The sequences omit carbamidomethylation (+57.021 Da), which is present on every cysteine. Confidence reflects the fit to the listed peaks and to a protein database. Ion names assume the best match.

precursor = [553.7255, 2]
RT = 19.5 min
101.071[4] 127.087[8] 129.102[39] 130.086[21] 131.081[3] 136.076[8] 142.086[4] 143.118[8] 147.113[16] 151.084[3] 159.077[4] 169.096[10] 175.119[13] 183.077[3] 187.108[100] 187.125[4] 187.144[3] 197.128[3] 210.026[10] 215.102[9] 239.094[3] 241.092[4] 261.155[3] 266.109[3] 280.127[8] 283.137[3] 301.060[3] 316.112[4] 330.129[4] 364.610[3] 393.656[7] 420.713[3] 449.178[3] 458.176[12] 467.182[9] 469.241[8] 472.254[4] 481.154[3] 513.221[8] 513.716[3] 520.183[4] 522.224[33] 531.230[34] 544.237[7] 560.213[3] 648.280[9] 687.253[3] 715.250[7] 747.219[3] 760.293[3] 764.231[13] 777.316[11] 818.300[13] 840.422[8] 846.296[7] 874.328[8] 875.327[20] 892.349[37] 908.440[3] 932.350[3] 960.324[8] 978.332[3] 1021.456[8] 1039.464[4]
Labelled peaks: y1 = 147.113; y2 = 261.155; y6 = 777.316; y7 = 892.349; b2 = 215.102; b3 = 330.129; b4 = 481.154; b6 = 715.250; b7 = 846.296; y1-H2O = 129.102; y1-NH3 = 130.086; y6-NH3 = 760.293; y7-H2O = 874.328; y7-NH3 = 875.327; a2 = 187.108; a7 = 818.300; immonium Y = 136.076
Potential peptides: {"DVDEAYMNK plus a sodium ion in place of a proton (+21.982 Da), site not determined": "fairly confident, 90%"}
Protein's organism: Homo sapiens

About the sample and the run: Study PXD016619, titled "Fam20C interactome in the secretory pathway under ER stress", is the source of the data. Sample species: Homo sapiens. Sample conditions: strain: HepG2; material: cells; genotype: FLAG-tagged Fam20C overexpression; extract: anti-FLAG immunoprecipitation, in-gel digest. Digestion protease: trypsin. Mass spectrometer Q Exactive, fragmentation HCD.